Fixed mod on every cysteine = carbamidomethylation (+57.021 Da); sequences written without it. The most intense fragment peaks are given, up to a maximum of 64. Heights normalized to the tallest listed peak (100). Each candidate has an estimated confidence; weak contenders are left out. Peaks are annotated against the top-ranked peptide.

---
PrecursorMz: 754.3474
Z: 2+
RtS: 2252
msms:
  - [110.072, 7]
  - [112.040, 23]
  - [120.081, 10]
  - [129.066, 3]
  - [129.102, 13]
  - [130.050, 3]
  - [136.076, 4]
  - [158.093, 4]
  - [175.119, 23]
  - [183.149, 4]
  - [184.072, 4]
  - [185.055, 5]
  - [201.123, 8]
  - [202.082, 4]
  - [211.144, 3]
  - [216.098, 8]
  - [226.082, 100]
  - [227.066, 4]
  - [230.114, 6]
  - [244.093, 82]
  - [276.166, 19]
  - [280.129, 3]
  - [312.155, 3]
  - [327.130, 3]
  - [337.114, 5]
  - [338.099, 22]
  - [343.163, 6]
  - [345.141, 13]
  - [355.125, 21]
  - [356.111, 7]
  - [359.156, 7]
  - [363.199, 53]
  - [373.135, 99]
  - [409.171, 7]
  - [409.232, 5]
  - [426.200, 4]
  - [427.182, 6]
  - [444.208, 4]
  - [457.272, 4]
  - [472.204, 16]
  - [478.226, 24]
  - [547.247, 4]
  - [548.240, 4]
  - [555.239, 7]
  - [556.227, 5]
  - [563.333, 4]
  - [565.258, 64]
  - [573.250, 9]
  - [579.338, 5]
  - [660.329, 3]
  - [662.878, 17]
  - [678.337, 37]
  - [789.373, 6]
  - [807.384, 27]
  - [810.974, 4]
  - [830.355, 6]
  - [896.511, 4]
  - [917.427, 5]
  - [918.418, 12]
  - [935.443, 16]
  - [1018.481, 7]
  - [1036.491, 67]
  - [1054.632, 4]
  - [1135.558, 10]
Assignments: 130.050 is b1, 158.093 is y1-NH3, 175.119 is y1, 201.123 is VT internal, 216.098 is a2, 226.082 is b2-H2O, 227.066 is b2-NH3, 230.114 is TQ internal, 244.093 is b2, 276.166 is y2, 343.163 is NEV internal, 345.141 is a3, 355.125 is b3-H2O, 356.111 is b3-NH3, 359.156 is TQE internal, 363.199 is y3, 373.135 is b3, 444.208 is a4, 472.204 is b4, 478.226 is y4, 547.247 is y5-H2O, 555.239 is b5-H2O, 556.227 is b5-NH3, 565.258 is y5, 573.250 is b5, 660.329 is y6-H2O, 678.337 is y6, 789.373 is y7-H2O, 807.384 is y7, 830.355 is b7, 917.427 is y8-H2O, 918.418 is y8-NH3, 935.443 is y8, 1018.481 is y9-H2O, 1036.491 is y9, 1135.558 is y10
Likeliest peptide: [+42.0106]-SNEVTQEISDSTR (almost certain, 99%)
Elemental formula: C59H98N18O28; Precursor mass error: +0.3 ppm; From protein: Mitogen-activated protein kinase kinase kinase kinase 3 (MAP4K3, Q8IVH8); Position in protein: 845-857; Taxon: Homo sapiens; Measured neutral mass: 1506.680 Da; Residues the ladder does not order: none

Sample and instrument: Material from Homo sapiens was analysed. Cleavage enzyme: trypsin. Peptide fragmentation: HCD.